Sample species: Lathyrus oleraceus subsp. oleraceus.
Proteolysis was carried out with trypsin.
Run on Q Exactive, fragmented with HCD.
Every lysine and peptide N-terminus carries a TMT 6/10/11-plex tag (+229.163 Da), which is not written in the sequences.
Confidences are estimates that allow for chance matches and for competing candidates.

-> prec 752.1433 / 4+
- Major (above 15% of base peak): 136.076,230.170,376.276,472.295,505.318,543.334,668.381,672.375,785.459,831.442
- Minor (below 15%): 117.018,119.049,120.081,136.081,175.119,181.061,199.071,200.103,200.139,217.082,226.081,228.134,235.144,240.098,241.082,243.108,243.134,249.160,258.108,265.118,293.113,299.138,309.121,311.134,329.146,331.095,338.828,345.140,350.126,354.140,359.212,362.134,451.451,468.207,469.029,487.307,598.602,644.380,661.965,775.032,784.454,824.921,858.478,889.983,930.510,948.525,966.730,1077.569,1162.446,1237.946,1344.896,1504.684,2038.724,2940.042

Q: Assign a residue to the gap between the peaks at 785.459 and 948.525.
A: gap=163.066; residue=tyrosine (Y); residue mass=163.063

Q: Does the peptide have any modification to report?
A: No, there is none to report.

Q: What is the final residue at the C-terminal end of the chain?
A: Lysine, written K.

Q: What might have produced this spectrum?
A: EIAELYESEQNIEQAVVYYEK
P(correct): 0.99

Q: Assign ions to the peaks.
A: 376.276 [y1] | 505.318 [y2] | 668.381 [y3] | 831.442 [y4] | 930.510 [y5] | 359.212 [b1] | 472.295 [b2] | 543.334 [b3] | 672.375 [b4] | 785.459 [b5] | 948.525 [b6] | 1077.569 [b7] | 487.307 [y2-H2O] | 644.380 [a4] | 199.071 [internal ES-H2O] | 200.103 [internal QA] | 200.139 [internal NI-CO] | 217.082 [internal ES] | 228.134 [internal NI] | 240.098 [internal EQ-H2O] | 243.108 [internal QN] | 243.134 [internal EL] | 258.108 [internal EQ] | 265.118 [internal YE-CO] | 293.113 [internal YE] | 311.134 [internal EQA-H2O] | 329.146 [internal EQA] | 345.140 [internal SEQ] | 136.076 [Y immonium] | 230.170 [whole tag]

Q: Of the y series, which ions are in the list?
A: y1, y2, y3, y4 and y5.

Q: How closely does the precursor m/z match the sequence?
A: Calculated m/z 752.1403 implies an error of +3.9 ppm.